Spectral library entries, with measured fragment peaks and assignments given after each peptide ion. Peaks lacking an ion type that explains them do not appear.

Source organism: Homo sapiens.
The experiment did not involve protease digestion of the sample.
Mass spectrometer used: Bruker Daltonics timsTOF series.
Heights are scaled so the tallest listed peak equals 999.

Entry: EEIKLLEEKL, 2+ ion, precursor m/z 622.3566
260.194 26 y2
387.183 14 internal-EEK
389.232 58 y3
484.294 36 y8-H2O^2+
485.253 23 internal-LLEE
500.263 36 b4
518.274 41 y4
549.328 21 y9-NH3^2+
556.815 47 b9^2+
595.341 79 b5-H2O
614.348 31 y5-NH3
631.358 79 y5
698.441 24 a6
708.420 30 b6-H2O
726.438 48 b6
744.444 169 y6
837.447 32 b7-H2O
854.523 49 y7-H2O
855.487 118 b7
872.541 191 y7
956.517 29 a8
966.519 73 b8-H2O
984.518 93 b8
985.621 163 y8
1094.603 23 b9-H2O
1112.624 26 b9
1243.706 999 precursor
Posterior probability: 85%
Alternatives: EELKLLEEKL (prob. 15%)

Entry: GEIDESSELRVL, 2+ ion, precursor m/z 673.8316
358.154 83 internal-EID
387.269 228 y3
433.156 64 internal-ESSE
498.295 65 internal-ELRV
500.350 133 y4
544.225 68 b5
571.806 84 y10-H2O^2+
572.296 143 y10-NH3^2+
580.817 87 y10^2+
629.392 245 y5
664.840 74 precursor-H2O^2+
665.318 109 precursor-NH3^2+
716.423 397 y6
718.279 78 b7
803.454 918 y7
829.318 76 b8-H2O
932.499 598 y8
1047.525 999 y9
1116.524 72 b10
1160.593 85 y10
Posterior probability: 90%

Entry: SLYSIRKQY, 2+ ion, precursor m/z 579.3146
310.135 24 y2
421.202 13 y3-NH3
438.230 16 y3
488.775 55 b8^2+
520.282 11 internal-YSIR
577.306 13 y4-NH3
594.331 41 y4
707.410 100 y5
720.393 29 b6
776.436 63 y6-H2O
794.444 631 y6
848.492 63 b7
939.488 19 y7-H2O
957.512 999 y7
976.541 21 b8
1070.597 12 y8
1157.625 712 precursor
Posterior probability: 99%

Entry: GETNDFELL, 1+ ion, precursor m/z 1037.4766
331.120 213 internal-TND
377.141 98 internal-NDF
392.146 206 internal-DFE
460.160 99 internal-ETND
478.193 181 internal-TNDF
499.172 150 b5-H2O
500.157 298 b5-NH3
505.219 101 internal-DFEL
506.185 280 internal-NDFE
517.186 407 b5
521.294 103 y4
636.257 170 a6
646.243 200 b6-H2O
647.227 347 b6-NH3
664.249 709 b6
765.303 193 a7
775.286 484 b7-H2O
776.262 216 b7-NH3
793.294 999 b7
888.365 113 b8-H2O
889.359 435 b8-NH3
906.380 430 b8
Posterior probability: 99%

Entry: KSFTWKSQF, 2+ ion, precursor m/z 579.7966
315.174 54 internal-WK
364.151 26 y3-NH3
381.171 51 y3
402.208 21 internal-WKS
446.233 71 b4-H2O
488.741 24 b8-NH3^2+
497.258 80 b8^2+
509.264 170 y4
522.225 26 internal-SFTW
622.323 70 a5
632.317 93 b5-H2O
650.324 252 b5
695.347 215 y5
760.391 61 b6-H2O
761.378 135 b6-NH3
796.395 270 y6
847.429 84 b7-H2O
865.428 133 b7
925.426 43 y7-H2O
943.459 150 y7
993.515 33 b8
994.510 35 b8 iso1
1030.493 319 y8
1158.582 999 precursor
Posterior probability: 99%